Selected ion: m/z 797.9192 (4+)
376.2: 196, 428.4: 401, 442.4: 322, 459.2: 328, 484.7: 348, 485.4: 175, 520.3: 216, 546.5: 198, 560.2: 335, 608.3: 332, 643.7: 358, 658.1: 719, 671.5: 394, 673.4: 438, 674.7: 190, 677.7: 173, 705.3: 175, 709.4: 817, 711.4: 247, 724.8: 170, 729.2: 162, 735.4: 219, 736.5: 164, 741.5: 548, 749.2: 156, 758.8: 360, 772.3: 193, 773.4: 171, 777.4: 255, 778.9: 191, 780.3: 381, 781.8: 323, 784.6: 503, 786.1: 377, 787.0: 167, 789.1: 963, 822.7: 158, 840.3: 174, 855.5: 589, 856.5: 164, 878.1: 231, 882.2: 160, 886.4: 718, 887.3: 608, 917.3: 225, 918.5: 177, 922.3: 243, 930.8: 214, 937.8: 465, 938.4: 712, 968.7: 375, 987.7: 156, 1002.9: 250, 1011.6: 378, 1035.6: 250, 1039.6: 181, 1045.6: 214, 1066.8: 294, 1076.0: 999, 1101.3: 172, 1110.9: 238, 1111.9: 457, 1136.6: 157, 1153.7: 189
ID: (tmt)-GEAIALAIAQM(ox)TEQVMATC(cam)DHGVVAK(tmt)
How sure: near certain
Calculated monoisotopic mass: 3187.6445 Da; Precursor mass error: +1.0 ppm; Taxon: Paratrimastix pyriformis; Observed mass: 3187.648 Da
Peak annotations: 376.2 [y1] | 546.5 [y3] | 938.4 [y15++] | 1011.6 [y16++] | 1110.9 [y18++] | 741.5 [y18+++] | 840.3 [y21+++] | 671.5 [b5] | 784.6 [b6] | 855.5 [b7] | 968.7 [b8] | 1039.6 [b9] | 886.4 [b15++] | 987.7 [b17++] | 459.2 [a3] | 856.5 [b7 13C]

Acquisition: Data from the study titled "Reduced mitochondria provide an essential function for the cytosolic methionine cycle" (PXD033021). In terms of species, the sample is from Paratrimastix pyriformis. Recorded for this sample: material: cells; tmt channels: differential centrifugation subcellular fractions (LOPIT). Digest: trypsin. Mass spectrometer Orbitrap Fusion, fragmentation CID. MS2 resolution: low (0.5 m/z tolerance).